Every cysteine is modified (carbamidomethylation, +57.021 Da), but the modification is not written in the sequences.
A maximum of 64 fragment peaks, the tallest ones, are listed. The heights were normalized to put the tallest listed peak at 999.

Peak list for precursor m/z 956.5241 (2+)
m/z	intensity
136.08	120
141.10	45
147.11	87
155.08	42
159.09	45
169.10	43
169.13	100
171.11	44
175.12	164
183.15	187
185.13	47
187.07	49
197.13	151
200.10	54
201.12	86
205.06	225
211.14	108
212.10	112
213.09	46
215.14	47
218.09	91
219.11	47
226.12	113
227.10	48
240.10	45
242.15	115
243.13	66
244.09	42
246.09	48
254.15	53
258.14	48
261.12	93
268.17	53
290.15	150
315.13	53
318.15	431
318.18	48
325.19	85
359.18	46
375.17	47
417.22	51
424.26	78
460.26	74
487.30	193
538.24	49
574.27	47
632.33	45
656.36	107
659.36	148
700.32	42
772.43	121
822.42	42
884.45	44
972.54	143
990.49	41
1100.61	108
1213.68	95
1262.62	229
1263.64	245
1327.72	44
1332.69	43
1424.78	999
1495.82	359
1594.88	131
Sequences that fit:
1) M(ox)GLVAPNLQSLIGDAVAAR | 99%
Modifications: oxidation on M1 | Monoisotopic mass: 1911.0248 Da | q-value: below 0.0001 | Neutral mass: 1911.034 Da | Order not fixed by the main ion series: M1-G2, S10-L11, G13-D14, A15-A18
Fragment matches: int AP-CO (141.10), int AP (169.10), int GL (171.11), y1+ (175.12), int DA (187.07), int SL (201.12), b2+ (205.06), int PN (212.10), int LQ (242.15), int GDA (244.09), b3-CH4SO+ (254.15), int VAP (268.17), a3+ (290.15), b3+ (318.15), int PNL (325.19), b4+ (417.22), b5-CH4SO+ (424.26), y5+ (487.30), y7+ (659.36), y8+ (772.43), y10+ (972.54), y11+ (1100.61), y12+ (1213.68), y13+ (1327.72), y14+ (1424.78), y15+ (1495.82), y16+ (1594.88)

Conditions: In terms of species, the sample is from Phaeocystis antarctica. The peptides come from proteins digested with trypsin. Instrument used: Q Exactive.